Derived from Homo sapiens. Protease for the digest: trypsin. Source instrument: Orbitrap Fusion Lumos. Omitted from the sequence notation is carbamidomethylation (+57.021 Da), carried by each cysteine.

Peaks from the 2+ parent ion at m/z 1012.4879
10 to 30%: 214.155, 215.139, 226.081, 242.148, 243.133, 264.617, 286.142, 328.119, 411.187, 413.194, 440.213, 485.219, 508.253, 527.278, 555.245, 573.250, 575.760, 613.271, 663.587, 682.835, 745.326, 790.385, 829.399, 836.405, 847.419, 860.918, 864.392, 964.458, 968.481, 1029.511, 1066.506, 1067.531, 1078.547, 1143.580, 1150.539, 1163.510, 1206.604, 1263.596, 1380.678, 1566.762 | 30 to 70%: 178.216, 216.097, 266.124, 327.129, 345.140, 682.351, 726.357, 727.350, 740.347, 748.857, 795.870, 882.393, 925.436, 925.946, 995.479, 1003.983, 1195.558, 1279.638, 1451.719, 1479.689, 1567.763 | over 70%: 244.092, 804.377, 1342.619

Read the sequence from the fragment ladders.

Precursor at m/z 1012.4879 and 2+, hence neutral mass 2022.961 Da.

Here is the y series, read from the C-terminus and starting from water plus a proton (19.018):
y ion 682.351: +663.333 = a stretch of undetermined residues
y ion 1029.511: +347.160 = a stretch of undetermined residues
y ion 1279.638: +250.127 = possibly H + L/I (order not shown)
y ion 1380.678: +101.040 = T
y ion 1451.719: +71.041 = A
y ion 1566.762: +115.043 = D
The gap from the last y ion to the whole peptide (MH+) is 457.21, which corresponds to a stretch of undetermined residues

b series | from N-terminus | start H+ (1.007):
b2 244.092: +243.085 = possibly D + Q, or E + N, or G + W (order not shown)
b3 345.140: +101.048 = T
b5 573.250: +228.110 = possibly D + L/I, or E + V, or M + P (order not shown)
b7 745.326: +172.076 = possibly A + T (order not shown)
b8 882.393: +137.067 = H
b9 995.479: +113.086 = L/I
b10 1066.506: +71.027 = A
b11 1195.558: +129.052 = E
b12 1342.619: +147.061 = F
b13 1479.689: +137.070 = H
Step from the last b ion to MH+ less water: 526.27 = a stretch of undetermined residues

Between the cleavages of b 345.140 and y 1566.762, by the precursor mass: 113.07 = L/I

Result: [243.085]TLDATHLAEFH[526.27], incomplete where a mass is shown. L = Leu or Ile.

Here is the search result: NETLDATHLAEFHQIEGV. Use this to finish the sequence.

NE accounts for the 243.085 gap (calc. 243.086).
QIEGV accounts for the 526.27 gap (calc. 526.275).
The peptide's calculated mass is 2022.965 Da.

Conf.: confident, 99%
Fragment assignments:
ion	m/z
y(6)	682.351
y(9)	1029.511
y(11)	1279.638
y(12)	1380.678
y(13)	1451.719
y(13) 2+	726.357
y(14)	1566.762
b(2)	244.092
b(3)	345.140
b(5)	573.250
b(7)	745.326
b(8)	882.393
b(9)	995.479
b(10)	1066.506
b(11)	1195.558
b(12)	1342.619
b(13)	1479.689
b(13) 2+	740.347
b(14) 2+	804.377
b(15) 2+	860.918
b(16) 2+	925.436
y(3)-H2O	286.142
y(5)-H2O	527.278
b(2)-H2O	226.081
b(3)-H2O	327.129
b(3)-NH3	328.119
b(4)-H2O	440.213
b(5)-H2O	555.245
b(8)-H2O	864.392
b(14)-NH3 2+	795.870
a(2)	216.097
prec-NH3 2+	1003.983
QI-CO internal	214.155
TL internal	215.139
QI internal	242.148
IE internal	243.133
HQ internal	266.124
FHQ internal	413.194
HQIE internal	508.253
y(14) isotope	1567.763